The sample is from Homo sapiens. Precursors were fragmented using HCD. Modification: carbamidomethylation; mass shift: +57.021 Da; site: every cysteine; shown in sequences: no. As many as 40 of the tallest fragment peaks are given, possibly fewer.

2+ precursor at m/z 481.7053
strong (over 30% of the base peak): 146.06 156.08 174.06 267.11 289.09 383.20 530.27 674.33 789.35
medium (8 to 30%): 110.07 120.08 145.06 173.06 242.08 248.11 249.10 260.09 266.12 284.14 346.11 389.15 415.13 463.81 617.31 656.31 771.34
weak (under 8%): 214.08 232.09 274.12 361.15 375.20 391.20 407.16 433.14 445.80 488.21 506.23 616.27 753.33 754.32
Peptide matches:
1. (+42.01)-MDGSFVQH [secure]
Elemental formula: C41H59N11O14S; Precursor error: -0.3 ppm; Matched intensity: 87%; Cleavages seen: 7 of 7; Precursor neutral mass: 961.396 Da
Peak assignments: y1 156.08, y2 284.14, y3 383.20, y4 530.27, y5 617.31, y6 674.33, y7 789.35, b1 174.06, b2 289.09, b3 346.11, b4 433.14, y2-H2O 266.12, y2-NH3 267.11, y6-H2O 656.31, y7-H2O 771.34, b4-H2O 415.13, a1 146.06, internal-GS 145.06, internal-DG 173.06, internal-DGS-H2O 242.08, internal-DGS 260.09, internal-FVQ 375.20, internal-GSFV 391.20, internal-DGSF 407.16, Imm-H 110.07, Imm-F 120.08